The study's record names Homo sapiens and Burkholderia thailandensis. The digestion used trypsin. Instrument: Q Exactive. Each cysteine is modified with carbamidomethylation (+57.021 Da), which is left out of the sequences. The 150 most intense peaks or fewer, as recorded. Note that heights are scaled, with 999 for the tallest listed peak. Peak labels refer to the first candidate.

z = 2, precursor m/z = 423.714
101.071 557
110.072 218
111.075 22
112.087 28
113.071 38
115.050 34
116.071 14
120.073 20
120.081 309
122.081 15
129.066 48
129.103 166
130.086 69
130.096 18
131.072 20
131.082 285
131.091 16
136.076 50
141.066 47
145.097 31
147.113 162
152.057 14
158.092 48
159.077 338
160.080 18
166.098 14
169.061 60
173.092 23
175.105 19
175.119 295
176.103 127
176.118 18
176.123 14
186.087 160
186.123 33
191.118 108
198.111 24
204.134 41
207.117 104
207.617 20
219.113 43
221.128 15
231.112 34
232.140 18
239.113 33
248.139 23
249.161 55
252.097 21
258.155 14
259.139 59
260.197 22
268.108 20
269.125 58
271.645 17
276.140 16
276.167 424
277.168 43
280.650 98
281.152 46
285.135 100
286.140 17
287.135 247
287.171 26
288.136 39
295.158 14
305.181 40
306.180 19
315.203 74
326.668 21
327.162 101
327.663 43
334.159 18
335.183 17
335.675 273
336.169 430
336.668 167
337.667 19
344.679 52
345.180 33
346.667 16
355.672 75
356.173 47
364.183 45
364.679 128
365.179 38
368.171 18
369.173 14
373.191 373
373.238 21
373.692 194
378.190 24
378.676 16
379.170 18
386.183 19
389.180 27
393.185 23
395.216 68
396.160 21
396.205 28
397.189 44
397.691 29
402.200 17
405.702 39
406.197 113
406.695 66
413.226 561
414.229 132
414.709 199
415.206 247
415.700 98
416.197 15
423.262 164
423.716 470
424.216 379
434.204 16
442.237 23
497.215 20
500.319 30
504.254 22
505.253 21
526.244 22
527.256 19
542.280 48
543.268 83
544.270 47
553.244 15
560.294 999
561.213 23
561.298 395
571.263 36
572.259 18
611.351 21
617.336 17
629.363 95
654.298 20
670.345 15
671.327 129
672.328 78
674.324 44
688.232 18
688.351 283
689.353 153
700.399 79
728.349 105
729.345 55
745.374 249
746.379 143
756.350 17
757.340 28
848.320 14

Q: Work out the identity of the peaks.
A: 175.119: y1+ +R | 276.167: y2+ +T | 413.226: y3+ +H | 560.294: y4+ +F | 280.650: y4++ | 688.351: y5+ +Q | 344.679: y5++ | 745.374: y6+ +G | 373.191: y6++ | 159.077: b2+ +TG | 287.135: b3+ +Q | 434.204: b4+ +F | 571.263: b5+ +H | 158.092: y1-NH3+ | 258.155: y2-H2O+ | 395.216: y3-H2O+ | 542.280: y4-H2O+ | 543.268: y4-NH3+ | 271.645: y4-H2O++ | 670.345: y5-H2O+ | 671.327: y5-NH3+ | 335.675: y5-H2O++ | 336.169: y5-NH3++ | 728.349: y6-NH3+ | 364.183: y6-H2O++ | 364.679: y6-NH3++ | 141.066: b2-H2O+ | 269.125: b3-H2O+ | 654.298: b6-H2O+ | 131.082: a2+ | 259.139: a3+ | 414.709: precursor-H2O++ | 415.206: precursor-NH3++ | 423.716: precursor++ | 186.087: int(GQ) | 239.113: int(HT) | 285.135: int(FH) | 368.171: int(FHT-H2O) | 386.183: int(FHT) | 101.071: immonium Q | 110.072: immonium H | 112.087: immonium R-NH3 | 120.081: immonium F | 111.075: immonium H 13C | 160.080: b2+ 13C | 176.123: y1+ 13C | 277.168: y2+ 13C | 281.152: y4++ 13C | 286.140: int(FH) 13C | 288.136: b3+ 13C | 336.668: y5-NH3++ 13C | 345.180: y5++ 13C | 365.179: y6-NH3++ 13C | 373.692: y6++ 13C | 414.229: y3+ 13C | 424.216: precursor++ 13C | 544.270: y4-NH3+ 13C | 561.298: y4+ 13C | 672.328: y5-NH3+ 13C | 689.353: y5+ 13C | 746.379: y6+ 13C

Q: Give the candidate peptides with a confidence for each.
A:
  TGQFHTR [99%]

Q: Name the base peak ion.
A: The peak at m/z 560.294 comes from y4+, that is, the last 4 residues (FHTR), charge 1+.